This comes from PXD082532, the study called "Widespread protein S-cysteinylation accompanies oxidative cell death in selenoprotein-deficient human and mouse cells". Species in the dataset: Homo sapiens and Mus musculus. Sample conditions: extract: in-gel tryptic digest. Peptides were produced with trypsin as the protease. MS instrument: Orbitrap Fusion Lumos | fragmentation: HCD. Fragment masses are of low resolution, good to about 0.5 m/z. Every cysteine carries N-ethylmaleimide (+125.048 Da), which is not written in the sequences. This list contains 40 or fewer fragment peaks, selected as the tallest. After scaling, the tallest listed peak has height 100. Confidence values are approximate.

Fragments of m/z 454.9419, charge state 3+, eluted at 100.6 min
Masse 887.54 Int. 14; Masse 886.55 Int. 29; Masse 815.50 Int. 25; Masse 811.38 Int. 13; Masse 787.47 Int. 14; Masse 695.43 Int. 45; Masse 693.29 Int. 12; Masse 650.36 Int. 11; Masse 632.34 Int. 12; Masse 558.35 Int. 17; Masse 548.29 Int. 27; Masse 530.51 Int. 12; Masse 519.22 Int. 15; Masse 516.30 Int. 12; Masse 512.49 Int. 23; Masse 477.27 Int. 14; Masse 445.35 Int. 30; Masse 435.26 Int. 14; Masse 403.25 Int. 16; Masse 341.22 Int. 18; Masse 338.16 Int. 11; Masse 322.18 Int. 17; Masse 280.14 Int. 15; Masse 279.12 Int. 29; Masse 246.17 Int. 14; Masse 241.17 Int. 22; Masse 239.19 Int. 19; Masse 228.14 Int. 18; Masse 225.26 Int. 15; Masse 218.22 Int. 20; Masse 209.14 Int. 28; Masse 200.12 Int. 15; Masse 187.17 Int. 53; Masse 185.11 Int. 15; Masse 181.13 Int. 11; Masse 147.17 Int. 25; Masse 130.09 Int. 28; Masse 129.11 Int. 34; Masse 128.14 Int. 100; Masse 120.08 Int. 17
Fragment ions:
m/z 147.17: y1 +K
m/z 218.22: y2 +A
m/z 445.35: y4 +NL
m/z 558.35: y5 +L
m/z 815.50: y8 +GSL
m/z 886.55: y9 +A
m/z 512.49: y10^2+ +H
m/z 477.27: b4
m/z 239.19: b4^2+
m/z 548.29: b5 +A
m/z 403.25: b8^2+ +GSL
m/z 200.12: y2-18
m/z 322.18: b3-18
m/z 787.47: b8-18
m/z 128.14: a1
m/z 241.17: a2
m/z 887.54: y9 13C
Proposed peptides:
#1 [Acetyl]-LIAHAGSLLNLAK (80%)
#2 something unlisted (20%)
Precursor neutral mass: 1361.804 Da